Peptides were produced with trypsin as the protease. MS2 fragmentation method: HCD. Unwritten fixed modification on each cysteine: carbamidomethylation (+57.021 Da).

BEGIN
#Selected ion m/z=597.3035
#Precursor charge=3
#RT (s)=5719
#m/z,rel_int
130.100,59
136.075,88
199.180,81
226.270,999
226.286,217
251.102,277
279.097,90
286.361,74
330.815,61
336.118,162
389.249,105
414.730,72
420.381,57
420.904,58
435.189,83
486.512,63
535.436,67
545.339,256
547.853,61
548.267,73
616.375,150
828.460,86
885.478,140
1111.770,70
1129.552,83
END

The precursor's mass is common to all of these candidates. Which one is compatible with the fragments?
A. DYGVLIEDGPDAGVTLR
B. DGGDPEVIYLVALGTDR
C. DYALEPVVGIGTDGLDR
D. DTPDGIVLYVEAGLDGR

A, peptide DYGVLIEDGPDAGVTLR. b and y ions with a match: 11 for A, 0 for B, 1 for C and 0 for D.

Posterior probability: 99%
Peak identities: immonium Y (136.075), a(2) (251.102), b(2) (279.097), b(3) (336.118), y(3) (389.249), y(8)++ (414.730), b(4) (435.189), y(5) (545.339), b(5) (548.267), y(6) (616.375), y(8) (828.460), y(9) (885.478), y(11) (1129.552)